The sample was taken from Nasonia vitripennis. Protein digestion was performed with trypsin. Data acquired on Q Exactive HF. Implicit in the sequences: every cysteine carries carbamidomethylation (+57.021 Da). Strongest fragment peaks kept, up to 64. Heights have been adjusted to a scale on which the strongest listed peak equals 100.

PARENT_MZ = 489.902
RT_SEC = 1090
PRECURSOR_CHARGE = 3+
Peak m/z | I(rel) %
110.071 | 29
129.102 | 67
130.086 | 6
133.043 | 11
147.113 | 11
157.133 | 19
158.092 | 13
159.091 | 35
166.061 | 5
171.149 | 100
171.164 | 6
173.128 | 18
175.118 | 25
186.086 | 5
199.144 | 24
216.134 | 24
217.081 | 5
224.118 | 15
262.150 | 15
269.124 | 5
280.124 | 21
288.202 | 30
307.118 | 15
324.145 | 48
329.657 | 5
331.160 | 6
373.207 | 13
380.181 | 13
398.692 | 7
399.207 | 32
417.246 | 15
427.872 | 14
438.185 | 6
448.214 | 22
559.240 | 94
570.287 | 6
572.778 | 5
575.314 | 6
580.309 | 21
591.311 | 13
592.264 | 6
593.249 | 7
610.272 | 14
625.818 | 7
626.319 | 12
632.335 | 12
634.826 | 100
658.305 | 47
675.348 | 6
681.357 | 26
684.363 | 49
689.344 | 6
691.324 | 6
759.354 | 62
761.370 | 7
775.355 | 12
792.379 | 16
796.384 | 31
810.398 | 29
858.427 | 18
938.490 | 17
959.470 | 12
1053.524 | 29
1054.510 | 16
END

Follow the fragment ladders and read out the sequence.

Precursor: m/z 489.902; charge: 3+; neutral mass: 1466.684 Da.

With water plus a proton (19.018) as the starting point, the y ladder from the C-terminus reads:
y1 175.118: +156.100 = R
y2 262.150: +87.032 = S
y3 399.207: +137.057 = H
y4 559.240: +160.033 = C(+57.02)
y5 658.305: +99.065 = V
y6 759.354: +101.049 = T
y7 858.427: +99.073 = V
y8 959.470: +101.043 = T
From the end of the y ladder to the whole peptide (MH+): 508.22 = an open gap

With a proton (1.007) as the starting point, the b ladder from the N-terminus reads:
b2 324.145: +323.138 = tentatively H + W, order unknown
b3 438.185: +114.040 = N
b5 610.272: +172.087 = tentatively A + T, order unknown

Joining the ladders at b 438.185 and y 959.470: 71.04 = A

So far the sequence reads [323.138]NATVTVCHSR, with masses in place of the unread parts.

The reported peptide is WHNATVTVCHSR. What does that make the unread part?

323.138 = WH (calculated 323.138)
Total: 1466.684 Da calculated, 1466.684 Da from the precursor.

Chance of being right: 99%
Peak labels:
  110.071 immonium H
  133.043 immonium C(cam)
  158.092 y1-NH3
  159.091 immonium W
  175.118 y1
  186.086 internal NA
  262.150 y2
  280.124 y4++
  324.145 b2
  329.657 y5++
  373.207 internal ATVT
  380.181 y6++
  399.207 y3
  427.872 y11+++
  438.185 b3
  559.240 y4
  572.778 y10++
  592.264 b5-H2O
  593.249 b5-NH3
  610.272 b5
  658.305 y5
  691.324 b6-H2O
  759.354 y6
  792.379 b7-H2O
  858.427 y7
  959.470 y8